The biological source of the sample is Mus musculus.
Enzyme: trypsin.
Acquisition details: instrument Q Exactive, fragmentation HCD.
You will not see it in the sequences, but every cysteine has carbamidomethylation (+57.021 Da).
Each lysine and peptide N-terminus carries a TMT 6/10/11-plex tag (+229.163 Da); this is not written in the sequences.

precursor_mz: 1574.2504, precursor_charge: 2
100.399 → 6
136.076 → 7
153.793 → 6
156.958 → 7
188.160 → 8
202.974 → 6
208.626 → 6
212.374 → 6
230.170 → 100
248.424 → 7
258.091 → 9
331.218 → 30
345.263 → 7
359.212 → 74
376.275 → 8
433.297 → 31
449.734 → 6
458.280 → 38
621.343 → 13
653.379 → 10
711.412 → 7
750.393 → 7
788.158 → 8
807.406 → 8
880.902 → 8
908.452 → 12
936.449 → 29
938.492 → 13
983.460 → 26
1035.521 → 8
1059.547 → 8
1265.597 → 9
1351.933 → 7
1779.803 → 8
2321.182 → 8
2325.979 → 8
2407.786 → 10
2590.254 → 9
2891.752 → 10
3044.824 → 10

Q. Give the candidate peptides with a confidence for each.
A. EVYEGEVTELTPCETENPMGGYGK (prob. 99%)

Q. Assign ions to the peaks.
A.
376.275  y1
433.297  y2
653.379  y4
938.492  y7
359.212  b1
458.280  b2
621.343  b3
750.393  b4
807.406  b5
936.449  b6
1035.521  b7
1265.597  b9
331.218  a1
908.452  a6
258.091  int. PC
136.076  Y immonium
230.170  tag ion

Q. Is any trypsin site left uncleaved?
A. None present.

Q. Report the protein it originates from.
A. RuvB-like 1 (Ruvbl1, P60122), residues 129 to 152.

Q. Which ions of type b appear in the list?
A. b1, b2, b3, b4, b5, b6, b7 and b9.

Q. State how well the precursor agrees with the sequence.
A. The deviation from the calculated m/z of 1574.2488 is +1.0 ppm.